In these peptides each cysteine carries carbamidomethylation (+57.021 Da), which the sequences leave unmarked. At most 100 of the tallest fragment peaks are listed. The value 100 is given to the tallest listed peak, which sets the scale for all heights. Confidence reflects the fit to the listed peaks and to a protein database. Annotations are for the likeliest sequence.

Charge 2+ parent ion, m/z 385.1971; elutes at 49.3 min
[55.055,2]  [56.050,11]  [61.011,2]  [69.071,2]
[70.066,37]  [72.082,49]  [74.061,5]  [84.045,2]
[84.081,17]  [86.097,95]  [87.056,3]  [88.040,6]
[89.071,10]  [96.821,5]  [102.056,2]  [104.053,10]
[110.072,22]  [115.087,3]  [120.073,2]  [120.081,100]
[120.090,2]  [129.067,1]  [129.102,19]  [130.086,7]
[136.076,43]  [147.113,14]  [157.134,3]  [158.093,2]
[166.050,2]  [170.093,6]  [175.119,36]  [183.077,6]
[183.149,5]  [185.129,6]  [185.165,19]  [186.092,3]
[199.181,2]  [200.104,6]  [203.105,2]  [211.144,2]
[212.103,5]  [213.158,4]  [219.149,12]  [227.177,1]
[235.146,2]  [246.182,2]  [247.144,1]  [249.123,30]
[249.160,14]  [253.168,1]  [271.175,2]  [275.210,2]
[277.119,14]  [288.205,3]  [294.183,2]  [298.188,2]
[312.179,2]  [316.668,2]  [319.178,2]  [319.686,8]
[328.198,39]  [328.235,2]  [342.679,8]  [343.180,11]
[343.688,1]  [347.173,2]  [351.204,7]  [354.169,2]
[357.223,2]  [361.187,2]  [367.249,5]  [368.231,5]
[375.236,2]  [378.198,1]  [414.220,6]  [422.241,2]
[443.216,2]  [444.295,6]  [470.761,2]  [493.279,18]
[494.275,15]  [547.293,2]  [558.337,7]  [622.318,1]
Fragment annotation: 147.113 = y1+ +K, 294.183 = y2+ +F, 351.204 = y3+ +G, 422.241 = y4+ +A, 493.279 = y5+ +A, 247.144 = y5++, 622.318 = y6+ +E, 277.119 = b2+ +FE, 129.102 = y1-H2O+, 130.086 = y1-NH3+, 249.123 = a2+, 200.104 = internal-AAG, 347.173 = internal-AAGF, 84.045 = Imm-E-H2O, 84.081 = Imm-K-NH3, 102.056 = Imm-E, 120.081 = Imm-F
Peptide candidates:
  FEAAGFK, 0.99
PTMs: none; Formula: C37H52N8O10; Share of listed intensity explained: 29%; Bonds covered: 6 of 6; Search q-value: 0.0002; Protein match: Nucleoside diphosphate kinase (ndk, P0A764); Residues whose order the peaks leave open: none

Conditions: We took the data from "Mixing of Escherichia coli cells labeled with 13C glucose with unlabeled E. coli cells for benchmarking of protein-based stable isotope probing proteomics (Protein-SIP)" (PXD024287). In terms of species, the sample is from Escherichia coli. Sample details: strain: K-12; material: cell pellet; medium: M9 minimal medium with glucose. Proteolytic enzyme: trypsin. The measurements used Q Exactive Plus as the mass spectrometer and HCD for fragmentation.